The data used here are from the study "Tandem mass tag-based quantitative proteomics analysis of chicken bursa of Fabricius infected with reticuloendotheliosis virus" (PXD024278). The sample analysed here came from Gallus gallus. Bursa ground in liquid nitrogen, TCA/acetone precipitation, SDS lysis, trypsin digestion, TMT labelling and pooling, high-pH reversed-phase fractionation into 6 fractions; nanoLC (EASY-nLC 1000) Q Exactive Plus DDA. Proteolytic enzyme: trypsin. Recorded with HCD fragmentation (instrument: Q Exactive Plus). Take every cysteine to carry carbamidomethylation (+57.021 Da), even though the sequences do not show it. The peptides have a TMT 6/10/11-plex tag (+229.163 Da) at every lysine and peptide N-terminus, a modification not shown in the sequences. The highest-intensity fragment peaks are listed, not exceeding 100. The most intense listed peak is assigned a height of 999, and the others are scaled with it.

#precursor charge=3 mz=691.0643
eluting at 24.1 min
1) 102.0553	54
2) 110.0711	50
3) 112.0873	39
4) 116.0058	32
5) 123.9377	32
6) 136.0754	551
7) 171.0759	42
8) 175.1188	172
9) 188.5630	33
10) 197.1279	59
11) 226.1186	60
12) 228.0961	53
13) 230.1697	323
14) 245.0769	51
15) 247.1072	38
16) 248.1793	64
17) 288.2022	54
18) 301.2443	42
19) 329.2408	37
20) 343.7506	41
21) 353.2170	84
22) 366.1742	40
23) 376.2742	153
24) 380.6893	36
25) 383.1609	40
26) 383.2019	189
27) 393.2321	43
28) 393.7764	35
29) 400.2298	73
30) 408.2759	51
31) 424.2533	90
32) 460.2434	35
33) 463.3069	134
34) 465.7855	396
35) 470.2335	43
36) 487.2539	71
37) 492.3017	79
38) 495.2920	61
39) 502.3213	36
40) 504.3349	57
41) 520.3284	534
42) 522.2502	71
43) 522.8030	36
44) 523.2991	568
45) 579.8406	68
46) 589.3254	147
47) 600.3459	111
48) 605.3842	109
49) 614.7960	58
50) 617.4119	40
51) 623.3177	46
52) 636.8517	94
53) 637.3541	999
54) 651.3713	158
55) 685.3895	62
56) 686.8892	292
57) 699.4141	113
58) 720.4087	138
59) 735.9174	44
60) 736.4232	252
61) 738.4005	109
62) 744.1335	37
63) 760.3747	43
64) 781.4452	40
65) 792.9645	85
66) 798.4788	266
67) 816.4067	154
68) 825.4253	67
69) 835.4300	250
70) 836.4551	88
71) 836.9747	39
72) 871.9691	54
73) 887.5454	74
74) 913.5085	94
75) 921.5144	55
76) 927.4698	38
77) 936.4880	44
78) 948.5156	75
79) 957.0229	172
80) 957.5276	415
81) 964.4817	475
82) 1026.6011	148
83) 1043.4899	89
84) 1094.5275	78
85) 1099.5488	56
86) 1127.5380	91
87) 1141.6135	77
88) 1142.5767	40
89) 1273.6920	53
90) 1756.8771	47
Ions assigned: 102.0553: Imm-E, 112.0873: Imm-R-17, 175.1188: y1, 226.1186: internal PQ, 230.1697: intact tag, 245.0769: internal ED, 301.2443: a1, 329.2408: b1, 343.7506: b2^2, 383.2019: y3-17, 400.2298: y3, 408.2759: b3^2, 465.7855: b4^2, 470.2335: y4-17, 523.2991: b5^2, 579.8406: b6^2, 600.3459: y5, 637.3541: b7^2, 685.3895: prec-17^3, 686.8892: b8^2, 699.4141: y6, 736.4232: b9^2, 792.9645: b10^2, 798.4788: y7, 871.9691: y13^2, 913.5085: y8, 1026.6011: y9, 1141.6135: y10, 1273.6920: b7
Potential peptides:
- VKEDDLDVVLSPQR, probability 99%
Modified residues: only the fixed ones
Molecular formula: C85[13C]8H157N21[15N]2O29
Theoretical neutral mass: 2070.1727 Da
Share of listed intensity explained: 44%
Bonds covered: 12 of 13
Source protein: Eukaryotic translation initiation factor 4E nuclear import factor 1 (EIF4ENIF1, A0A8V0ZTU2)
Protein's organism: Gallus gallus
Order taken from the database: P12-Q13